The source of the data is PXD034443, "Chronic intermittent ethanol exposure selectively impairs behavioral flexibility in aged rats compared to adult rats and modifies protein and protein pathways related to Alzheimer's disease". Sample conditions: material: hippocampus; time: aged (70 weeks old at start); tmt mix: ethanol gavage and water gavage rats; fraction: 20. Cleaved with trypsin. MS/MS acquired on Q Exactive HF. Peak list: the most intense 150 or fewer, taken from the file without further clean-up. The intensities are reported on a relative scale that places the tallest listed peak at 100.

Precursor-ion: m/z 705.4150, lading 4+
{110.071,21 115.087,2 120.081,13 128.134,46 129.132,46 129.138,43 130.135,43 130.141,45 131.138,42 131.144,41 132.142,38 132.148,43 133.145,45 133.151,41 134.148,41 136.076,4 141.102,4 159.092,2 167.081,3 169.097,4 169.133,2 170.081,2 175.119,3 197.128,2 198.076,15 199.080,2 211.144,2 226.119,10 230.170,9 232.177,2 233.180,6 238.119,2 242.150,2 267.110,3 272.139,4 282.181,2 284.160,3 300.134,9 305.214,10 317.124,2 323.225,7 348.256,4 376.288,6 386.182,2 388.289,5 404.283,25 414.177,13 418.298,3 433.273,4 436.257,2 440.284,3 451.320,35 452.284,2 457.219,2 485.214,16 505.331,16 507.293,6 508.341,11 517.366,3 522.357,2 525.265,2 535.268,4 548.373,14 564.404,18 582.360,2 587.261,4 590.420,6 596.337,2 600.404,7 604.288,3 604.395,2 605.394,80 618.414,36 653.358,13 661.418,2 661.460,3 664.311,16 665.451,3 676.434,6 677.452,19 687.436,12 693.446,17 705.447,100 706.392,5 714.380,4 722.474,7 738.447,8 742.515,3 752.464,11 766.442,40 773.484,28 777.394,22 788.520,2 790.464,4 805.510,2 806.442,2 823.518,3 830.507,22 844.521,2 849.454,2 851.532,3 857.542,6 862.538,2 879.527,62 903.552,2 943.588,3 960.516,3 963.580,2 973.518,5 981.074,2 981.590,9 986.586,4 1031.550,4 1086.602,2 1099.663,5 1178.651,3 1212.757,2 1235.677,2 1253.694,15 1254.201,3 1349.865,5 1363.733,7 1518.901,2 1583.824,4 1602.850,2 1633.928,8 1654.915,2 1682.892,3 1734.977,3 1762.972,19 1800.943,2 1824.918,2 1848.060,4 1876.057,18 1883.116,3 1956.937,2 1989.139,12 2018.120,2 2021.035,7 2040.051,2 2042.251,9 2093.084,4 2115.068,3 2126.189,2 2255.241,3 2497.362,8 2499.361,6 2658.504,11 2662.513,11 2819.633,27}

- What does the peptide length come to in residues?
  Residue count: 16.

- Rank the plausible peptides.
  (+304.21)-DDEIPVLK(+304.21)DELIHELK(+304.21)
Match probability: 0.99
Other contenders: n/a

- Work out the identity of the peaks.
  110.071 immonium H, 128.134 reporter ion, 129.132 reporter ion, 129.138 reporter ion, 130.135 reporter ion, 130.141 reporter ion, 131.138 reporter ion, 131.144 reporter ion, 132.142 reporter ion, 132.148 reporter ion, 133.145 reporter ion, 133.151 reporter ion, 134.148 reporter ion, 305.214 tag ion, 451.320 y1, 535.268 b2, 564.404 y2, 661.418 int(LK(+304.21)D), 664.311 b3, 693.446 y3, 742.515 int(PVLK(+304.21)), 777.394 b4, 790.464 int(LK(+304.21)DE), 830.507 y4, 857.542 int(PVLK(+304.21)D), 943.588 y5, 973.518 b6, 986.586 int(PVLK(+304.21)DE), 1086.602 b7, 1518.901 b8, 1633.928 b9, 1734.977 a10, 1762.972 b10, 1848.060 a11, 1876.057 b11, 1989.139 b12, 2042.251 y12, 2126.189 b13, 2255.241 b14

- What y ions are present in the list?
  y1, y2, y3, y4, y5 and y12.

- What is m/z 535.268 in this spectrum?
  The ion b2 gives the peak at m/z 535.268; it corresponds to the first 2 residues (DD), charge 1+.

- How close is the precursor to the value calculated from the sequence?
  0.0 ppm, based on a calculated m/z of 705.4150.